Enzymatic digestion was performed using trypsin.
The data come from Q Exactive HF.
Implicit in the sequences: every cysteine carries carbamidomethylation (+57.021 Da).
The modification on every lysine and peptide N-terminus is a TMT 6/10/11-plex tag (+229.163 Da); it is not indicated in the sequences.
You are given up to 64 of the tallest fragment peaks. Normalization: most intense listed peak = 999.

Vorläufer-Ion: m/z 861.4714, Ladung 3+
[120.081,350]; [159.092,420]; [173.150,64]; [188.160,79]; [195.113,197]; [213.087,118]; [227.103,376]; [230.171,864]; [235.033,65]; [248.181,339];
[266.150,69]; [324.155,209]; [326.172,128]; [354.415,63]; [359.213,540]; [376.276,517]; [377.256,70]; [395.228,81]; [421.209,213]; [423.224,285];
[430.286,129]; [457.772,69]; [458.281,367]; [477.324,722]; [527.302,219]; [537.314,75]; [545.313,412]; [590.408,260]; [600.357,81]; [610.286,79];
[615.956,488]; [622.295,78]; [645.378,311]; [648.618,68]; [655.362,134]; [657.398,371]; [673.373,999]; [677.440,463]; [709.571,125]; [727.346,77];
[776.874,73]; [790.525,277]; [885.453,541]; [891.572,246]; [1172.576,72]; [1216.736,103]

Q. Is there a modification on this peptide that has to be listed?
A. Negative.

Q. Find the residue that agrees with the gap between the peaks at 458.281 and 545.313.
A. The two peaks differ by 87.032; this matches serine (S), residue mass 87.032.

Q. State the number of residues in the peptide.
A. It contains 19 residues.

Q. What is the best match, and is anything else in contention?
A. EVSQPDWTPPPEVTLSLTK [0.99]

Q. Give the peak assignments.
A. 376.276 -> y1; 477.324 -> y2; 590.408 -> y3; 677.440 -> y4; 790.525 -> y5; 891.572 -> y6; 1216.736 -> y9; 657.398 -> y10^2+; 359.213 -> b1; 458.281 -> b2; 545.313 -> b3; 673.373 -> b4; 885.453 -> b6; 1172.576 -> b8; 600.357 -> y9-17^2+; 527.302 -> b3-18; 655.362 -> b4-18; 430.286 -> a2; 645.378 -> a4; 195.113 -> int(PP); 213.087 -> int(PD); 227.103 -> int(PE); 324.155 -> int(PPE); 326.172 -> int(PEV); 421.209 -> int(PPPE); 423.224 -> int(PPEV); 159.092 -> immonium W; 230.171 -> intact tag

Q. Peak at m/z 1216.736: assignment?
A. m/z 1216.736: y9, the last 9 residues (PEVTLSLTK), charge 1+.